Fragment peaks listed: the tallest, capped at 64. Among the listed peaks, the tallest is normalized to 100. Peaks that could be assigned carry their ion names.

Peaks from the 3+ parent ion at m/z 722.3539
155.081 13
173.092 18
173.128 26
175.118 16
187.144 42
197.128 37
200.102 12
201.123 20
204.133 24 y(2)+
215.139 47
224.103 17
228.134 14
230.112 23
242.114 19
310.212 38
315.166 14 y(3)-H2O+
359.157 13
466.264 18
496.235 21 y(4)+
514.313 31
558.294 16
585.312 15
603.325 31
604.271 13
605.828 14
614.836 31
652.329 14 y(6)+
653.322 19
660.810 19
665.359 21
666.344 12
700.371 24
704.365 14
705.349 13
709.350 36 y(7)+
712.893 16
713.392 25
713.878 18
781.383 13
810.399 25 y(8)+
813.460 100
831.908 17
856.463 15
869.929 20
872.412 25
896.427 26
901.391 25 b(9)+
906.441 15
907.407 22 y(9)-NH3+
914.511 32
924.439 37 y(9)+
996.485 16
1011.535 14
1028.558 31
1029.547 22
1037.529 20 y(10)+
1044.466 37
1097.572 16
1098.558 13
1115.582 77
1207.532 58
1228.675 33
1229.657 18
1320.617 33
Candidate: TSGNANLQDVQINTGGVYEGK
Probability correct: 0.90
Error: +0.1 ppm
Residues whose order the peaks leave open: T1-D9, V10-Q11, G16-V17, Y18-E19, G20-K21

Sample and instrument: Sampled organism(s): Maribacter sp. MAR_2009_72. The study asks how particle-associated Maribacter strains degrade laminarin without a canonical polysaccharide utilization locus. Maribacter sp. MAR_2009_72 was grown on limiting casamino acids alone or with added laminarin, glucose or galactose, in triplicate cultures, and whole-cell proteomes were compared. Sample details: strain: MAR_2009_72 (DSM 29384); material: cells; medium: HaHa_100V with 0.3 g/L casamino acids; treatment: galactose; dose: 2 g/L; time: harvest at OD600 0.25. Protein digestion was performed with trypsin. Spectra from Q Exactive HF, fragmentation method HCD.